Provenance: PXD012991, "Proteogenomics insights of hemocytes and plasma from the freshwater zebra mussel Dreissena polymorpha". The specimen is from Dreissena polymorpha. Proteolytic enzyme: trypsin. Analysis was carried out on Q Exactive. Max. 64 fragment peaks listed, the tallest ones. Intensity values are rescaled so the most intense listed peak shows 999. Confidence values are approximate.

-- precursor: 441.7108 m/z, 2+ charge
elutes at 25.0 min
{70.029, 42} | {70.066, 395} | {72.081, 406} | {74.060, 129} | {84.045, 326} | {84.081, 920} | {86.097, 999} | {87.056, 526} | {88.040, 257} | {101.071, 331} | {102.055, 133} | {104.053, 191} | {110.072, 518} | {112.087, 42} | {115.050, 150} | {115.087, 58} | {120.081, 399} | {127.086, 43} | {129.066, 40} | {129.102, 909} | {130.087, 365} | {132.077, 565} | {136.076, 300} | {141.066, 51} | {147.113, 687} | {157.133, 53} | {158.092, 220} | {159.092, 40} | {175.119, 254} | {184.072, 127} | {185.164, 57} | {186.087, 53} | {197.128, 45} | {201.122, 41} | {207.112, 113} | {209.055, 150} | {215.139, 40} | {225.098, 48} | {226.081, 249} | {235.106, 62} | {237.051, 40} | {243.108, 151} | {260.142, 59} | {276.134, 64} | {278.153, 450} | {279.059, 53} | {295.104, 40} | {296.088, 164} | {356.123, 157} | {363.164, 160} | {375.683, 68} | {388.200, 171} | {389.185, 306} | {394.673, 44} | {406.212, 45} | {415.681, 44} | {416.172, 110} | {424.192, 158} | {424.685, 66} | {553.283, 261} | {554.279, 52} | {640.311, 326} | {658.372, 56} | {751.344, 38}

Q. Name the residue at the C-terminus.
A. It is lysine (K).

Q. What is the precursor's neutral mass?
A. A neutral mass of 881.407 Da follows from (m/z − 1.00728) × 2.

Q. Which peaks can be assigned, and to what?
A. 147.11 = y1 +K, 278.15 = y2 +M, 406.21 = y3 +Q, 553.28 = y4 +F, 640.31 = y5 +S, 243.11 = b2 +NQ, 129.10 = y1-18, 130.09 = y1-17, 260.14 = y2-18, 388.20 = y3-18, 389.19 = y3-17, 751.34 = y6-17, 375.68 = y6-18(2+), 225.10 = b2-18, 226.08 = b2-17, 87.06 = a1, 363.16 = internal QSF, 84.05 = imm Q-17, 84.08 = imm K-17, 101.07 = imm Q, 104.05 = imm M, 120.08 = imm F

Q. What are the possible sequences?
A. NQSFQMK (0.99)

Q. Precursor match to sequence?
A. The deviation from the calculated m/z of 441.7105 is +0.6 ppm.

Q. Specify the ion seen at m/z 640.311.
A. Ion y5 is the peak at m/z 640.311: the last 5 residues (SFQMK), charge 1+.

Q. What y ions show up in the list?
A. y1, y2, y3, y4 and y5.

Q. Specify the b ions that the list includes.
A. b2.